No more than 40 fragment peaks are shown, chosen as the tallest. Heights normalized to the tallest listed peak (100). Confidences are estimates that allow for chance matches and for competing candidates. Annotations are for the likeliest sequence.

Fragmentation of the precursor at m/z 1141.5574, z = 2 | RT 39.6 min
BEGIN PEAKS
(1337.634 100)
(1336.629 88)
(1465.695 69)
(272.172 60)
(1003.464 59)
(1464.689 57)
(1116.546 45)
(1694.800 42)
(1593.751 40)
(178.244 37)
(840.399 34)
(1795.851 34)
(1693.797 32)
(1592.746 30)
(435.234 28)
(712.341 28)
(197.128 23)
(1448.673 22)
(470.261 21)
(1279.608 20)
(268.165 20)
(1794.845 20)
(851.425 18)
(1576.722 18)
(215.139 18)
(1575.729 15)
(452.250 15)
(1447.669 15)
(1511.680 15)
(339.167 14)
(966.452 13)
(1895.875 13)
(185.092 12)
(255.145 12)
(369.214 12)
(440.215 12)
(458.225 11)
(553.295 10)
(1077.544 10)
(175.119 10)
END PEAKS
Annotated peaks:
175.119  y1
272.172  y2
435.234  y3
712.341  y5
840.399  y6
1003.464  y7
1116.546  y8
1279.608  y9
1336.629  y10
1464.689  y11
1592.746  y12
1693.797  y13
1794.845  y14
1895.875  y15
215.139  b2
255.145  y2-NH3
1447.669  y11-NH3
1575.729  y12-NH3
197.128  b2-H2O
268.165  b3-H2O
369.214  b4-H2O
470.261  b5-H2O
440.215  YLY internal
1337.634  y10 13C
1448.673  y11-NH3 13C
1465.695  y11 13C
1576.722  y12-NH3 13C
1593.751  y12 13C
1694.800  y13 13C
1795.851  y14 13C
Best match: ITATTTTQQGYLYQNYYPR [near certain, 99%]
Elemental formula: C103H152N26O33 | Precursor mass error: -0.6 ppm | Intensity explained: 87% | Bonds covered: 15 of 18 | Observed mass: 2281.100 Da

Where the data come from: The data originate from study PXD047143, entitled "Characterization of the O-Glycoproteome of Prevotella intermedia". Taxonomy: Prevotella intermedia ATCC 25611 = DSM 20706. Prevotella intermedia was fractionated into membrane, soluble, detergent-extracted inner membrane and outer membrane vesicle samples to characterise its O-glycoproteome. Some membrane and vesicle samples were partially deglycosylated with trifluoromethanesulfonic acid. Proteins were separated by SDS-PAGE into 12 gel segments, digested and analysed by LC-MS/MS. Conditions of this sample: strain: ATCC 25611. Proteolytic enzyme: trypsin. The instrument used was Orbitrap Fusion Lumos.